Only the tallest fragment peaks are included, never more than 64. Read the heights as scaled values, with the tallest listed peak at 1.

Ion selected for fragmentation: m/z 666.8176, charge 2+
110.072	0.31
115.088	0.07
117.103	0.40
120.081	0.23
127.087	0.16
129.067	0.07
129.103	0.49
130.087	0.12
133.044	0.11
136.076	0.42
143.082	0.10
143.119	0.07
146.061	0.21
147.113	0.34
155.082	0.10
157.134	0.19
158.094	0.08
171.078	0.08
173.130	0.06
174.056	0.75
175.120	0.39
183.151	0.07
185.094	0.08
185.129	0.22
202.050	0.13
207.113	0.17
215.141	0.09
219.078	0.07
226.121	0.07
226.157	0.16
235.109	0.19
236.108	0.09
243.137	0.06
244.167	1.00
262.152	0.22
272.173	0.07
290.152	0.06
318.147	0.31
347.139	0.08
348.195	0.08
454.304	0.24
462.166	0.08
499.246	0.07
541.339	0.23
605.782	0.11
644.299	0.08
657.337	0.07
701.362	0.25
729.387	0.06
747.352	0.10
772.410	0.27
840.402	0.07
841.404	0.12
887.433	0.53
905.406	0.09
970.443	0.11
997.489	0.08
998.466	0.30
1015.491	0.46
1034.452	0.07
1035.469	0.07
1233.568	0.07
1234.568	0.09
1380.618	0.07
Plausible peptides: {"VW[Dioxidation]QDAC[Carbamidomethyl]SPLPK": 0.90}
Modifications: dioxidation on W2 and carbamidomethylation on C6; Calculated monoisotopic mass: 1331.6180 Da; Share of listed intensity explained: 45%; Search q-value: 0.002; Observed mass: 1331.621 Da; Order taken from the database: P8-L9
Annotation: 129.10 is y1-H2O | 130.09 is y1-NH3 | 133.04 is immonium C(cam) | 147.11 is y1 | 226.16 is y2-H2O | 244.17 is y2 | 290.15 is a2 | 318.15 is b2 | 454.30 is y4 | 462.17 is int W[Dioxidation]QD | 499.25 is y9-H2O++ | 541.34 is y5 | 701.36 is y6 | 772.41 is y7 | 887.43 is y8 | 997.49 is y9-H2O | 998.47 is y9-NH3 | 1015.49 is y9 | 1233.57 is y10 | 1234.57 is y10 iso1

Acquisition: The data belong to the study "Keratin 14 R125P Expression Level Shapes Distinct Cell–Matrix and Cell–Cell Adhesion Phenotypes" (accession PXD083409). Derived from Homo sapiens. Sample conditions: material: integrin adhesion complexes from keratinocytes; time: 72 h culture; extract: DTBP-crosslinked integrin adhesion complex isolation, in-gel trypsin digestion. The protein sample was treated with trypsin for digestion. Measured on Q Exactive HF.